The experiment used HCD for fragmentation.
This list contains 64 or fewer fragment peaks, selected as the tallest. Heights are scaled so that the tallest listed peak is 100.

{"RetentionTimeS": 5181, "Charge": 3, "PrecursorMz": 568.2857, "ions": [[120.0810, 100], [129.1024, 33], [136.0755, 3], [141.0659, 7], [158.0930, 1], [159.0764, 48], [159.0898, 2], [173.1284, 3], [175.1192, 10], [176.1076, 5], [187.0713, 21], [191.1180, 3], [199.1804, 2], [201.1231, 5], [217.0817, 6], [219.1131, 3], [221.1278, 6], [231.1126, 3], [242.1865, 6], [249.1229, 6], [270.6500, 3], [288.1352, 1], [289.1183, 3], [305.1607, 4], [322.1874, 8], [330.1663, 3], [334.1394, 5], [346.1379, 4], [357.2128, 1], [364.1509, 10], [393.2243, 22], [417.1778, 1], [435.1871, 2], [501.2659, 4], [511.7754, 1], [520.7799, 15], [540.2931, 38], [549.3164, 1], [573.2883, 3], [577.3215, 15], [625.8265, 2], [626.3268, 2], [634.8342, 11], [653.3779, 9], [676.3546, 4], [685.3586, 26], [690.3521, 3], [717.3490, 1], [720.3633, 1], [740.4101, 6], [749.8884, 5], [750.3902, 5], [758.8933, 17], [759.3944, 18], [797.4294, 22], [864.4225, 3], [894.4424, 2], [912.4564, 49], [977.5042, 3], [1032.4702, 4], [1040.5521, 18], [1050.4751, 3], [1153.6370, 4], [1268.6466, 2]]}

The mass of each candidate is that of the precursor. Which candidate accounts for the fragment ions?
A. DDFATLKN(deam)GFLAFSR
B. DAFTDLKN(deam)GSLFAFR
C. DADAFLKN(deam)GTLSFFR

The peptide is DAFTDLKN(deam)GSLFAFR (B).

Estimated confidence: firm, 99%
Ions assigned:
imm. F 120.0810
y1-NH3 158.0930
a2 159.0764
internal-SL-CO 173.1284
y1 175.1192
b2 187.0713
internal-AF-CO 191.1180
internal-SL 201.1231
internal-TD 217.0817
internal-AF 219.1131
internal-FT-CO 221.1278
internal-FT-H2O 231.1126
internal-LK 242.1865
internal-FT 249.1229
y4 2+ 270.6500
y2-NH3 305.1607
y2 322.1874
internal-TDL 330.1663
b3 334.1394
internal-FTD-H2O 346.1379
internal-DLK 357.2128
internal-FTD 364.1509
y3 393.2243
b4-H2O 417.1778
b4 435.1871
y9-H2O 2+ 511.7754
y9 2+ 520.7799
y4 540.2931
y10 2+ 577.3215
y11-H2O 2+ 625.8265
y11-NH3 2+ 626.3268
y11 2+ 634.8342
y5 653.3779
y12-H2O 2+ 676.3546
y12 2+ 685.3586
y6 740.4101
y13-H2O 2+ 749.8884
y13-H2O 2+ isotope 750.3902
y13 2+ 758.8933
y13 2+ isotope 759.3944
y7 797.4294
y8-H2O 894.4424
y8 912.4564
b10-H2O 1032.4702
y9 1040.5521
b10 1050.4751
y10 1153.6370